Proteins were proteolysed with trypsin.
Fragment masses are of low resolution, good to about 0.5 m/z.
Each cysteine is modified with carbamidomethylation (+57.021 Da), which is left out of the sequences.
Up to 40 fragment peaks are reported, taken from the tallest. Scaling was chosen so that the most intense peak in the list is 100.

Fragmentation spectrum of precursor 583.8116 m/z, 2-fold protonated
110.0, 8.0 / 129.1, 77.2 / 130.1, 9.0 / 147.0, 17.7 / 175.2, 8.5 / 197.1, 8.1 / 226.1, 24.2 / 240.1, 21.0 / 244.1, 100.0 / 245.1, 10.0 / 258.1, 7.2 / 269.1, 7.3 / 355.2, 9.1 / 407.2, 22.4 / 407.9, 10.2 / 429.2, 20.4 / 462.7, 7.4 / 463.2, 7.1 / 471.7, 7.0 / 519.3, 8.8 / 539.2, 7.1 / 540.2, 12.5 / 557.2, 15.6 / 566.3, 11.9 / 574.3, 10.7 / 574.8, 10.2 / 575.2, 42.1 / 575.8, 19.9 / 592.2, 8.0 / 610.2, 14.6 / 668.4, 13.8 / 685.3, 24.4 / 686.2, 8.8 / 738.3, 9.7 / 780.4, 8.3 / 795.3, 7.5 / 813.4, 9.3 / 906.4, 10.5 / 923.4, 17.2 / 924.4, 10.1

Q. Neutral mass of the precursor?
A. 1165.609 Da, where the mass equals 2 times (m/z − 1.00728).

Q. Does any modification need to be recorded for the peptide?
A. Yes - cyclisation to pyroglutamate on the N-terminus.

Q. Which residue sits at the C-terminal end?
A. Lysine (K)

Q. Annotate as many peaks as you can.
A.
  147.0 y1
  244.1 y2
  429.2 y4
  557.2 y5
  685.3 y6
  813.4 y7
  407.2 y7^2
  471.7 y8^2
  610.2 b5
  738.3 b6
  795.3 b7
  923.4 b8
  129.1 y1-H2O
  226.1 y2-H2O
  355.2 y3-NH3
  539.2 y5-H2O
  540.2 y5-NH3
  519.3 y9-H2O^2
  592.2 b5-H2O
  906.4 b8-NH3
  197.1 a2
  575.2 precursor-H2O^2
  686.2 y6 isotope

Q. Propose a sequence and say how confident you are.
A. {"(-17.03)-QLEKQQGQPK": "99%"}

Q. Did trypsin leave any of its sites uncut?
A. 1 missed: after K4.

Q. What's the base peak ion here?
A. The ion observed at m/z 244.1 is y2. It represents the last 2 residues (PK), charge 1+.